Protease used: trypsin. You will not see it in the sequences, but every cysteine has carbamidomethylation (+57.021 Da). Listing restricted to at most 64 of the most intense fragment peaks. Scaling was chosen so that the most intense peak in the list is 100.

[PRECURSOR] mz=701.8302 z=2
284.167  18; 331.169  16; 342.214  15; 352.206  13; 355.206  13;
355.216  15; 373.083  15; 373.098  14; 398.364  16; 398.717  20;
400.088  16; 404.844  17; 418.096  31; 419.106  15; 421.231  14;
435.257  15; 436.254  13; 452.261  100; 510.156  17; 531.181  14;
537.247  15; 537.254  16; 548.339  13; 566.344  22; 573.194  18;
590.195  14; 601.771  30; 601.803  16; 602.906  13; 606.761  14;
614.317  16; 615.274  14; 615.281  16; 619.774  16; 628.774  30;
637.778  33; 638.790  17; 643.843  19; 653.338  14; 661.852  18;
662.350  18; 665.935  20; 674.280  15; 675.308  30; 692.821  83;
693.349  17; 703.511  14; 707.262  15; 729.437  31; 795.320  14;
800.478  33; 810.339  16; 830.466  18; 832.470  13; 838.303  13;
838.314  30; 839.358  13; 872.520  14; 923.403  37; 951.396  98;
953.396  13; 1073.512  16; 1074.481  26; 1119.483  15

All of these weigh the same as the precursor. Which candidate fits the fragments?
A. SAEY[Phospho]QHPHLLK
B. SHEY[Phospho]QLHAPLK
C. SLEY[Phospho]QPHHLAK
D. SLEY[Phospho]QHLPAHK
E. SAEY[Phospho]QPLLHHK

(D)

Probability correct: 0.99
Peak assignments:
  284.167 y2
  355.206 y3
  452.261 y4
  537.247 y8++
  573.194 b4
  601.771 y9++
  619.774 b10-H2O++
  628.774 b10++
  692.821 p-H2O++
  830.466 y7
  838.314 b6
  923.403 a7
  951.396 b7
  1119.483 b9